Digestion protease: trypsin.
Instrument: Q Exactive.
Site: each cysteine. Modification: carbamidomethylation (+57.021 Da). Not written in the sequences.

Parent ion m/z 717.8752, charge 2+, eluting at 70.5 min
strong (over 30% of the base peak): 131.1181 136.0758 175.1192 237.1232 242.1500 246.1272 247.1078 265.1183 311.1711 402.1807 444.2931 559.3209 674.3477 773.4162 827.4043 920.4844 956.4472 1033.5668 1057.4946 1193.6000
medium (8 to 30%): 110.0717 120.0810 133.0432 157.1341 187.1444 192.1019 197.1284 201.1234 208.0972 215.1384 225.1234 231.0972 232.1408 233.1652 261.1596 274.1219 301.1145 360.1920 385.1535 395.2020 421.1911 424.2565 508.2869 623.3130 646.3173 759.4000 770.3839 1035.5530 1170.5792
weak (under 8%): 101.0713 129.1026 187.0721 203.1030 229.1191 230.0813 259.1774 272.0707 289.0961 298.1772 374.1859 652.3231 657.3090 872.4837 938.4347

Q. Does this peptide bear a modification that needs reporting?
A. Yes, it carries deamidation on N8.

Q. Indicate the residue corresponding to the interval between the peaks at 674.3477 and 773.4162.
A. The spacing of 99.0685 matches valine (V), whose residue mass is 99.0684.

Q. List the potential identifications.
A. LQCIFVDN(deam)GVLR
Match confidence: 99%

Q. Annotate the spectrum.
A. 175.1192 y(1), 444.2931 y(4), 559.3209 y(5), 674.3477 y(6), 773.4162 y(7), 920.4844 y(8), 1033.5668 y(9), 1193.6000 y(10), 242.1500 b(2), 402.1807 b(3), 508.2869 y(9)-H2O++, 652.3231 y(11)-H2O++, 225.1234 b(2)-NH3, 385.1535 b(3)-NH3, 374.1859 a(3), 233.1652 internal IF-CO, 246.1272 internal CI-CO, 261.1596 internal IF, 274.1219 internal CI, 289.0961 internal QC, 421.1911 internal CIF, 101.0713 Imm-Q, 120.0810 Imm-F, 133.0432 Imm-C(cam)

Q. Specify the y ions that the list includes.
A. y1, y4, y5, y6, y7, y8, y9 and y10.